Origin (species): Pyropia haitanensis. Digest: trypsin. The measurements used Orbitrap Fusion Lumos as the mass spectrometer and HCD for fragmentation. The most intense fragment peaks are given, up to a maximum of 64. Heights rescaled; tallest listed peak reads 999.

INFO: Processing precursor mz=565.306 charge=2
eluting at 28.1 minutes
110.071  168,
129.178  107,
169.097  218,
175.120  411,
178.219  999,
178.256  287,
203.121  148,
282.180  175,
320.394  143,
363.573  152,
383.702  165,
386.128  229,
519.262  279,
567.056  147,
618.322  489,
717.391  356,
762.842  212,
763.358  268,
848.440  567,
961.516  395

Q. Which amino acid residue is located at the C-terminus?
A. Arginine, written R.

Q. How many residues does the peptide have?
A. 11 residues long.

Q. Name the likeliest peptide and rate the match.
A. APLMVVGTADR (99%)

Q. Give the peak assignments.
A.
- 175.120: y1
- 618.322: y6
- 717.391: y7
- 848.440: y8
- 961.516: y9
- 169.097: b2
- 282.180: b3

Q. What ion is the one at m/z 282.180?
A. m/z 282.180 corresponds to b3, i.e. the first 3 residues (APL), charge 1+.

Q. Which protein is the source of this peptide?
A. Uncharacterized protein (I4F81_007330, A0ACC3C3W4, Pyropia yezoensis), residues 217 to 227.

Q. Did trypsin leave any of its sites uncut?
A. None present.